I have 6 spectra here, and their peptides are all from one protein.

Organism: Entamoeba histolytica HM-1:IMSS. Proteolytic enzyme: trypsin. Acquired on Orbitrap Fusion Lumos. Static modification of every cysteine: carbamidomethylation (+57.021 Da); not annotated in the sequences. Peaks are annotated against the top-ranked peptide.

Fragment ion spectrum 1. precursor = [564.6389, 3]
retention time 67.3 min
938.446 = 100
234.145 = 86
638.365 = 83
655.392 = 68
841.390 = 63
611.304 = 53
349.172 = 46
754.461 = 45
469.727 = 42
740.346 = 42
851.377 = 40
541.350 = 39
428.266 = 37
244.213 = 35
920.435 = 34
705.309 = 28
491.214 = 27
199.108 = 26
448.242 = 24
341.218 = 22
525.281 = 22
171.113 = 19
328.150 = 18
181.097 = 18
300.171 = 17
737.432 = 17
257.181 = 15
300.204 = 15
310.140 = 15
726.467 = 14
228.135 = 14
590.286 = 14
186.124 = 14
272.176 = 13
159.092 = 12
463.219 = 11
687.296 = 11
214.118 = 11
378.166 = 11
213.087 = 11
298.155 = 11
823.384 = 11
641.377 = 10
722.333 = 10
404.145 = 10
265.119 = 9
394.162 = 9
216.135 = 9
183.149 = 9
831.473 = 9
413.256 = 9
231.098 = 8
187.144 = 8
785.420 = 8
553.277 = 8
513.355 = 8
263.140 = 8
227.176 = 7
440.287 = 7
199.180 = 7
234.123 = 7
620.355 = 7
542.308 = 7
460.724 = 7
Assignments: [(234.145, "y2 +SK"), (349.172, "y3 +D"), (448.242, "y4 +V"), (611.304, "y5 +Y"), (740.346, "y6 +E"), (841.390, "y7 +T"), (938.446, "y8 +P"), (469.727, "y8^2"), (428.266, "b3 +KWI"), (541.350, "b4 +I"), (655.392, "b5 +N"), (754.461, "b6 +V"), (216.135, "y2-H2O"), (722.333, "y6-H2O"), (823.384, "y7-H2O"), (920.435, "y8-H2O"), (460.724, "y8-H2O^2"), (298.155, "b2-NH3"), (638.365, "b5-NH3"), (737.432, "b6-NH3"), (513.355, "a4"), (726.467, "a6"), (171.113, "internal PT-CO"), (181.097, "internal PT-H2O"), (186.124, "internal NV-CO"), (199.108, "internal PT"), (199.180, "internal II-CO"), (213.087, "internal TE-H2O"), (214.118, "internal NV"), (227.176, "internal II"), (228.135, "internal IN"), (231.098, "internal TE"), (263.140, "internal YV"), (272.176, "internal WI-CO"), (300.171, "internal WI"), (310.140, "internal PTE-H2O"), (328.150, "internal PTE"), (341.218, "internal IIN"), (378.166, "internal YVD"), (394.162, "internal TEY"), (413.256, "internal WII"), (440.287, "internal IINV"), (491.214, "internal PTEY"), (590.286, "internal PTEYV"), (705.309, "internal PTEYVD"), (159.092, "W immonium")]
Leading candidate: KWIINVPTEYVDSK [99%]

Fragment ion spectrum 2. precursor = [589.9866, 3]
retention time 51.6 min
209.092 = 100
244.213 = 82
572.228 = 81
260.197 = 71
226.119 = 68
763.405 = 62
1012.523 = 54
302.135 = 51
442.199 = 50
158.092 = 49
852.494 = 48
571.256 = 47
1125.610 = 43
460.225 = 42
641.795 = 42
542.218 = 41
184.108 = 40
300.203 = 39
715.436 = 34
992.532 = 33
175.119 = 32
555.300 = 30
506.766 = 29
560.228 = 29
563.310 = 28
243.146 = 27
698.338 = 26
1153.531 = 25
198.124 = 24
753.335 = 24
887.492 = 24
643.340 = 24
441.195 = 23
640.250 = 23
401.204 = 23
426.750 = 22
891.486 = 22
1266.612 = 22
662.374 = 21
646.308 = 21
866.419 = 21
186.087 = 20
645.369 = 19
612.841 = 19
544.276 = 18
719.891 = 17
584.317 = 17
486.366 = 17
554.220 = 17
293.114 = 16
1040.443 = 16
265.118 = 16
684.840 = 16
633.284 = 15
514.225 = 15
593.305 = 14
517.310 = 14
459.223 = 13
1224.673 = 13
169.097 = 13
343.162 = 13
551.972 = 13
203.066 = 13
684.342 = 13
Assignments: [(260.197, "y2 +LK"), (486.366, "y4 +LL"), (715.436, "y6 +ND"), (852.494, "y7 +H"), (426.750, "y7^2"), (1012.523, "y8 +C"), (506.766, "y8^2"), (1125.610, "y9 +L"), (563.310, "y9^2"), (1224.673, "y10 +V"), (612.841, "y10^2"), (662.374, "y11^2 +V"), (719.891, "y12^2 +D"), (763.405, "y13^2 +S"), (551.972, "y14^3 +K"), (243.146, "b2 +NK"), (544.276, "b5 +SDV"), (643.340, "b6 +V"), (641.795, "b11^2"), (698.338, "b12^2 +L"), (226.119, "b2-NH3"), (633.284, "b11-NH3^2"), (302.135, "internal SDV"), (343.162, "internal NDL"), (401.204, "internal SDVV")]
Leading candidate: NKSDVVLCHNDLLLK [99%]

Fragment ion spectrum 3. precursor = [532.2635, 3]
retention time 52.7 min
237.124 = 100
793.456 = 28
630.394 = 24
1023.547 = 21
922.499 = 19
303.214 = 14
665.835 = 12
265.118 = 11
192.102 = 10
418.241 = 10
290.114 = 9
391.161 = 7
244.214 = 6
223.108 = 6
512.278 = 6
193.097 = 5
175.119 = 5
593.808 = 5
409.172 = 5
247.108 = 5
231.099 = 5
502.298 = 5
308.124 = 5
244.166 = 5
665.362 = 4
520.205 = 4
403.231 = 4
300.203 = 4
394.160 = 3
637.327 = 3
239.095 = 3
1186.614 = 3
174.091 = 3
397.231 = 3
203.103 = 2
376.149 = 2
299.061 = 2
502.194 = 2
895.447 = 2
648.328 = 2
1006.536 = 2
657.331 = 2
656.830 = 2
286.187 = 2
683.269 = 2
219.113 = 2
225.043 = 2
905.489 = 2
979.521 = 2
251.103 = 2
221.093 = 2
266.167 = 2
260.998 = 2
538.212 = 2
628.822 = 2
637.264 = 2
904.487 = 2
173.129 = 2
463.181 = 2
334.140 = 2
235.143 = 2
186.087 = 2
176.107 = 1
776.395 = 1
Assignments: [(303.214, "y2 +RK"), (418.241, "y3 +D"), (266.167, "y4^2 +I"), (630.394, "y5 +V"), (793.456, "y6 +Y"), (397.231, "y6^2"), (922.499, "y7 +E"), (1023.547, "y8 +T"), (512.278, "y8^2"), (1186.614, "y9 +Y"), (593.808, "y9^2"), (637.327, "y10^2 +S"), (665.835, "y11^2 +G"), (265.118, "b2 +TY"), (409.172, "b4 +GS"), (286.187, "y2-NH3"), (904.487, "y7-H2O"), (656.830, "y11-H2O^2"), (247.108, "b2-H2O"), (391.161, "b4-H2O"), (237.124, "a2"), (193.097, "internal YG-CO"), (203.103, "internal TE-CO"), (221.093, "internal YG"), (223.108, "internal SY-CO"), (231.099, "internal TE"), (251.103, "internal SY"), (290.114, "internal YGS-H2O"), (308.124, "internal YGS"), (376.149, "internal YTE-H2O"), (394.160, "internal YTE"), (657.331, "y11-H2O^2 13C"), (905.489, "y7-H2O 13C")]
Leading candidate: TYGSYTEYVIDRK [99%]

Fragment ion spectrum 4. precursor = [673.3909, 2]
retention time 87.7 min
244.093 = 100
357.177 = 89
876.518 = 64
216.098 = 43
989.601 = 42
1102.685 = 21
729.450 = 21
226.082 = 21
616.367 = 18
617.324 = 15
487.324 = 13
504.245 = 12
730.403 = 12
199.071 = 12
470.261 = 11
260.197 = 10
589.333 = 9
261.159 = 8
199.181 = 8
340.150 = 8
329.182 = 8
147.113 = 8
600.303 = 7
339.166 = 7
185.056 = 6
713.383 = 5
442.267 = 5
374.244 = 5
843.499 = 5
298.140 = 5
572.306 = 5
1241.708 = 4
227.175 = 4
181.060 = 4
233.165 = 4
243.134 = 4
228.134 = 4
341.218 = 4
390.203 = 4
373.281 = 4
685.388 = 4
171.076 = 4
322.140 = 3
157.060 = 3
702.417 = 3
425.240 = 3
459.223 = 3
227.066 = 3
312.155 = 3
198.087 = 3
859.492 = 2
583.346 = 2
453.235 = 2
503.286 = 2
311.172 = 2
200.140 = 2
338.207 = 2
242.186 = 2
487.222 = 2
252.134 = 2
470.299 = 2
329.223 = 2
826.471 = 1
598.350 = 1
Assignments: [(147.113, "y1 +K"), (260.197, "y2 +L"), (373.281, "y3 +I"), (487.324, "y4 +N"), (616.367, "y5 +E"), (729.450, "y6 +L"), (876.518, "y7 +F"), (989.601, "y8 +I"), (1102.685, "y9 +L"), (244.093, "b2 +NE"), (357.177, "b3 +L"), (470.261, "b4 +I"), (617.324, "b5 +F"), (242.186, "y2-H2O"), (470.299, "y4-NH3"), (598.350, "y5-H2O"), (859.492, "y7-NH3"), (226.082, "b2-H2O"), (227.066, "b2-NH3"), (339.166, "b3-H2O"), (340.150, "b3-NH3"), (453.235, "b4-NH3"), (600.303, "b5-NH3"), (713.383, "b6-NH3"), (216.098, "a2"), (329.182, "a3"), (442.267, "a4"), (589.333, "a5"), (199.181, "internal LI-CO"), (200.140, "internal NI-CO"), (227.175, "internal LI"), (228.134, "internal NI"), (233.165, "internal IF-CO"), (243.134, "internal EL"), (261.159, "internal IF"), (341.218, "internal NIL"), (374.244, "internal LIF"), (390.203, "internal FLE"), (503.286, "internal ELIF"), (504.245, "internal FLEN")]
Leading candidate: NELIFLENILK [99%]

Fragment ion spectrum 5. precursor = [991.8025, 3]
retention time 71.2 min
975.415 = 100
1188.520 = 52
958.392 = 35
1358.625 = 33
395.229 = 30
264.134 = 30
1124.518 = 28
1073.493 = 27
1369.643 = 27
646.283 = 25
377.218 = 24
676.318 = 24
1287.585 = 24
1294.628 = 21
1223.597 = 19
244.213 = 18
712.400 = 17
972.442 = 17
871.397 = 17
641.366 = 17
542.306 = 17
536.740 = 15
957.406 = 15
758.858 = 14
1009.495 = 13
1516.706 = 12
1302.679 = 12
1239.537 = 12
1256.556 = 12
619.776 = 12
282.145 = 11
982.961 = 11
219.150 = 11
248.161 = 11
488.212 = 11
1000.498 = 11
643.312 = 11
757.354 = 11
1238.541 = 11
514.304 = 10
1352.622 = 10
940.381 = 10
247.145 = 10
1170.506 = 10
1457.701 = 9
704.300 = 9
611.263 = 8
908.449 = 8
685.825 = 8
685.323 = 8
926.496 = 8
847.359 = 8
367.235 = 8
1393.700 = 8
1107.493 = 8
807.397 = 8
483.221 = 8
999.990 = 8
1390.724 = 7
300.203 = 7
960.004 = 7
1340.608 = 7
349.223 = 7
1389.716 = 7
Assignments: [(248.161, "y2 +TK"), (395.229, "y3 +F"), (643.312, "y5 +TM[Oxidation]"), (757.354, "y6 +N"), (871.397, "y7 +N"), (972.442, "y8 +T"), (1073.493, "y9 +T"), (1188.520, "y10 +D"), (1287.585, "y11 +V"), (1358.625, "y12 +A"), (1457.701, "y13 +V"), (999.990, "y18^2"), (483.221, "b5"), (646.283, "b6 +Y"), (847.359, "b8 +SN"), (975.415, "b9 +Q"), (1256.556, "b12 +PPS"), (1369.643, "b13 +L"), (1516.706, "b14 +F"), (377.218, "y3-H2O"), (807.397, "y7-CH4SO"), (908.449, "y8-CH4SO"), (1009.495, "y9-CH4SO"), (1124.518, "y10-CH4SO"), (1170.506, "y10-H2O"), (1223.597, "y11-CH4SO"), (1294.628, "y12-CH4SO"), (1340.608, "y12-H2O"), (1393.700, "y13-CH4SO"), (957.406, "b9-H2O"), (958.392, "b9-NH3"), (1238.541, "b12-H2O"), (1239.537, "b12-NH3"), (1352.622, "b13-NH3"), (219.150, "internal FV-CO"), (247.145, "internal FV"), (264.134, "internal PSP-H2O"), (282.145, "internal PSP"), (641.366, "internal PPSLFV"), (704.300, "internal PNYSNQ"), (1000.498, "y18^2 13C")]
Leading candidate: SPSPNYSNQPPSLFVAVDTTNNTM[Oxidation]FTK [98%]

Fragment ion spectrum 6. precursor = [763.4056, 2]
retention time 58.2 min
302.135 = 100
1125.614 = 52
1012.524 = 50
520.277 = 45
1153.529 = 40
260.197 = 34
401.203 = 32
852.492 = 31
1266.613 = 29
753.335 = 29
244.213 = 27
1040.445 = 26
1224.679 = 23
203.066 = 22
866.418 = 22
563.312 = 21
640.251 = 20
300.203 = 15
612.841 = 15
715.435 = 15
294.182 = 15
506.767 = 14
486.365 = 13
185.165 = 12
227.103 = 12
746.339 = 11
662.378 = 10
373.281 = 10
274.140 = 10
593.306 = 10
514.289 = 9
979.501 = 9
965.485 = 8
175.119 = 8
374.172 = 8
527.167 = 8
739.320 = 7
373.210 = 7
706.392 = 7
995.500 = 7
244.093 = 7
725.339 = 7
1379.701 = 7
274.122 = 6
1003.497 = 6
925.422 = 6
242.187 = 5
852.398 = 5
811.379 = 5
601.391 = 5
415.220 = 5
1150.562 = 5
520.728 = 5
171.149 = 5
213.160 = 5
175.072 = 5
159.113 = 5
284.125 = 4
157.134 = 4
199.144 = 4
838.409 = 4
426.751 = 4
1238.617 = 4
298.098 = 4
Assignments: [(260.197, "y2 +LK"), (373.281, "y3 +L"), (486.365, "y4 +L"), (601.391, "y5 +D"), (715.435, "y6 +N"), (852.492, "y7 +H"), (426.751, "y7^2"), (1012.524, "y8 +C"), (506.767, "y8^2"), (1125.614, "y9 +L"), (563.312, "y9^2"), (1224.679, "y10 +V"), (612.841, "y10^2"), (662.378, "y11^2 +V"), (203.066, "b2 +SD"), (302.135, "b3 +V"), (401.203, "b4 +V"), (514.289, "b5 +L"), (811.379, "b7 +CH"), (925.422, "b8 +N"), (1040.445, "b9 +D"), (520.728, "b9^2"), (1153.529, "b10 +L"), (1266.613, "b11 +L"), (1379.701, "b12 +L"), (242.187, "y2-H2O"), (995.500, "y8-NH3"), (284.125, "b3-H2O"), (175.072, "a2"), (274.140, "a3"), (373.210, "a4"), (1238.617, "a11"), (171.149, "internal VV-CO"), (185.165, "internal VL-CO"), (199.144, "internal VV"), (213.160, "internal VL"), (274.122, "internal LC"), (298.098, "internal CH"), (527.167, "internal CHND")]
Leading candidate: SDVVLCHNDLLLK [99%]

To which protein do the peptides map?
ethanolamine kinase (EHI_152340, C4LSS1).

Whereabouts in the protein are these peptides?
SPSPNYSNQPPSLFVAVDTTNNTMFTK (40-66), TYGSYTEYVIDRK (116-128), KWIINVPTEYVDSK (200-213), NELIFLENILK (224-234), NKSDVVLCHNDLLLK (235-249), SDVVLCHNDLLLK (237-249).

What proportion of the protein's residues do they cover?
80 out of 383 residues (21%).